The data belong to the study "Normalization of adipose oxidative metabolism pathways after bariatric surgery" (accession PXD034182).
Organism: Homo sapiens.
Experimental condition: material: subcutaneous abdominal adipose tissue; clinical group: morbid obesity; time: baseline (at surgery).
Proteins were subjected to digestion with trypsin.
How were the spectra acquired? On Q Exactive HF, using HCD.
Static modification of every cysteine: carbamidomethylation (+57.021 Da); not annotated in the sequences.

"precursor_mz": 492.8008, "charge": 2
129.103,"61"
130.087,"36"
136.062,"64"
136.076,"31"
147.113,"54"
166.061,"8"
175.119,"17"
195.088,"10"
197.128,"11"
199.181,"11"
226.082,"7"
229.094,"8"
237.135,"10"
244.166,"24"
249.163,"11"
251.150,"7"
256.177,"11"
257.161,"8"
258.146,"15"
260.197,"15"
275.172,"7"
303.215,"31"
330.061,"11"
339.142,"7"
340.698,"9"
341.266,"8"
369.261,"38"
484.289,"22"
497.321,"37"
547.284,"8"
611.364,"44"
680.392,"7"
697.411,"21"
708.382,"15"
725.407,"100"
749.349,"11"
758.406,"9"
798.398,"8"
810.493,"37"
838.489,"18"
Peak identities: 147.113 is y1 | 260.197 is y2 | 256.177 is b2 | 369.261 is b3 | 497.321 is b4 | 249.163 is b4++ | 611.364 is b5 | 725.407 is b6 | 838.489 is b7 | 129.103 is y1-H2O | 130.087 is y1-NH3 | 708.382 is b6-NH3 | 341.266 is a3 | 697.411 is a6 | 810.493 is a7 | 484.289 is precursor-NH3++ | 229.094 is internal NN
Hits:
  RVIQNNLK | confident
Modified residues: none | Elemental formula: C42H77N15O12 | Share of listed intensity explained: 62% | Bond coverage: 6 of 7 | Source protein: Nidogen-2 (NID2, Q14112) | Residues: 1309-1316 | Taxon: Homo sapiens | Measured neutral mass: 983.587 Da | Order taken from the database: R1-V2